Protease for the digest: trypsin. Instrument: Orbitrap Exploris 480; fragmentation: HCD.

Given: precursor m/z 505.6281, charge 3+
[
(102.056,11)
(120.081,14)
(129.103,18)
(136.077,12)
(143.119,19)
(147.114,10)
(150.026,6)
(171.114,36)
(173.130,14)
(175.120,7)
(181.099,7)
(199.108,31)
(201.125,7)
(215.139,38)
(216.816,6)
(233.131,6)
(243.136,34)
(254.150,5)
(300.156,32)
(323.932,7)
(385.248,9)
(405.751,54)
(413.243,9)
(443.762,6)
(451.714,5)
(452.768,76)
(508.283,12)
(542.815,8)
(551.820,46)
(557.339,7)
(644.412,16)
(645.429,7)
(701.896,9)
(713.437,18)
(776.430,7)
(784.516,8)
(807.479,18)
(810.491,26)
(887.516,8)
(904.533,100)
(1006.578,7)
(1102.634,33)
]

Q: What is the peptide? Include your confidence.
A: IEGIPTPYLDRLK
Confidence: 99%
Not ruled out: nothing close

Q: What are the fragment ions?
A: 147.114 (y1), 644.412 (y5), 807.479 (y6), 904.533 (y7), 452.768 (y7++), 1102.634 (y9), 551.820 (y9++), 243.136 (b2), 300.156 (b3), 413.243 (b4), 129.103 (y1-H2O), 443.762 (y7-H2O++), 542.815 (y9-H2O++), 215.139 (a2), 385.248 (a4), 143.119 (internal GI-CO), 171.114 (internal GI), 181.099 (internal PT-H2O), 199.108 (internal PT), 102.056 (E immonium), 136.077 (Y immonium)

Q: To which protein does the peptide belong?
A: Anti-sigma-28 factor, FlgM (DEACI_2047, A0A8S0X1K0), residues 3 to 15.

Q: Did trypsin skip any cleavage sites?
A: Yes: after R11 (1 in all).

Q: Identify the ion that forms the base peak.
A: The signal at m/z 904.533 is annotated y7: the last 7 residues (PYLDRLK), charge 1+.

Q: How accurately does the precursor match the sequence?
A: Since the calculated m/z is 505.6241, the error works out to +7.9 ppm.